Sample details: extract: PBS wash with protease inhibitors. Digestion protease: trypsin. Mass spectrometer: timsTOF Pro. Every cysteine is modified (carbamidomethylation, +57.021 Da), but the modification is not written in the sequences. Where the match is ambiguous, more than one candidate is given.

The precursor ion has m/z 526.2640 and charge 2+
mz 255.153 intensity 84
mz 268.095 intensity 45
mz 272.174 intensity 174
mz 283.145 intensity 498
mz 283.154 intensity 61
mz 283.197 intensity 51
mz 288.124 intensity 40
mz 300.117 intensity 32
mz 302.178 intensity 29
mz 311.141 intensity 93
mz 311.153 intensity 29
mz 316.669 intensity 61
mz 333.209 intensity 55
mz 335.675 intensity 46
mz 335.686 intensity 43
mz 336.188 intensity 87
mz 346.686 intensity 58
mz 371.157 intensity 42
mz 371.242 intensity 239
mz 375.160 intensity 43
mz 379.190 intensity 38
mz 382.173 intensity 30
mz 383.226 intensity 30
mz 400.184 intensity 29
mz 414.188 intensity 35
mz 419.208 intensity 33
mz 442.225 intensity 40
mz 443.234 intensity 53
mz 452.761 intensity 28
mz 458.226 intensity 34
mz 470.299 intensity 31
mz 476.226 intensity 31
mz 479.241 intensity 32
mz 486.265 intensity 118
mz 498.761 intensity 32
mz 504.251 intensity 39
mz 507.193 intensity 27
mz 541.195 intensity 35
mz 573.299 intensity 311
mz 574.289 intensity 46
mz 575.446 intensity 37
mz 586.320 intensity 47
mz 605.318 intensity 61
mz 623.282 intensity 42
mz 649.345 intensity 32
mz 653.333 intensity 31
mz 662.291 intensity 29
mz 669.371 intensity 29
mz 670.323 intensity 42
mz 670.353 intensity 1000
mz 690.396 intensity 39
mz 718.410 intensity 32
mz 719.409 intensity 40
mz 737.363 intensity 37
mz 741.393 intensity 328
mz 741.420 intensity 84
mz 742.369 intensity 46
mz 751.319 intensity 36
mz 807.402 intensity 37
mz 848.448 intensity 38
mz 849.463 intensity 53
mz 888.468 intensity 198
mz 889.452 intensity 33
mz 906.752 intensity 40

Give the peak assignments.
  272.174 y2 +PR
  371.242 y3 +V
  486.265 y4 +D
  573.299 y5 +S
  670.353 y6 +P
  335.675 y6 2+
  741.393 y7 +A
  888.468 y8 +F
  311.141 b2 +YF
  382.173 b3 +A
  653.333 y6-NH3
  283.145 a2
  371.157 int APSD

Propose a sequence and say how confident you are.
YFAPSDVPR [99%]